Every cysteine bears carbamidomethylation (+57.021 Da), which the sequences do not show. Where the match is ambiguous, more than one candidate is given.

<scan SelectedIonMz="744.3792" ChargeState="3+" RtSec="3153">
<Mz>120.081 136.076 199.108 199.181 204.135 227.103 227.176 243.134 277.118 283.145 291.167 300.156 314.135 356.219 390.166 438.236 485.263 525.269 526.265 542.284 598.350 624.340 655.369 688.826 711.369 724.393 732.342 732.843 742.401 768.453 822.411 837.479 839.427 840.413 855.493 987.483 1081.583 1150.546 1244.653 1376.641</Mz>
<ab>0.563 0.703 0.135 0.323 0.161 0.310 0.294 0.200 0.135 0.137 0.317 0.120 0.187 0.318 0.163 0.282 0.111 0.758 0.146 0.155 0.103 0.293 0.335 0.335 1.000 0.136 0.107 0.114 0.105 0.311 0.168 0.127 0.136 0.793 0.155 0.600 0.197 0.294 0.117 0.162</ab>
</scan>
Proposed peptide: ILELEGISPEYFQ[+0.9840]SVSFSGK - 98%
Mods: deamidation on Q13 | Chemical formula: C103H155N21O34 | Matched intensity: 91% | Bonds covered: 15 of 19 | Source protein: MAP3K12-binding inhibitory protein 1 (MBIP, Q9NS73) | Protein positions: 282-301 | Species: Homo sapiens | Measured neutral mass: 2230.116 Da
Ions assigned: 120.081 imm(F), 136.076 imm(Y), 199.108 internal PE-CO, 199.181 a2+, 204.135 y2+, 227.103 internal PE, 227.176 b2+, 243.134 internal LE, 277.118 internal FQ[+0.9840], 291.167 y3+, 300.156 internal LEG, 314.135 internal SPE, 356.219 b3+, 390.166 internal PEY, 438.236 y4+, 485.263 internal LELE, 525.269 y5+, 598.350 b5+, 624.340 y6+, 655.369 b6+, 688.826 y12++, 711.369 y7+, 732.342 y13++, 732.843 y13++ M+1, 768.453 b7+, 837.479 b8-H2O+, 840.413 y8+, 855.493 b8+, 987.483 y9+, 1081.583 b10+, 1150.546 y10+, 1244.653 b11+, 1376.641 y12+

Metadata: The sample is from Homo sapiens. Protein cleavage by trypsin. The technique used to fragment the peptides was HCD.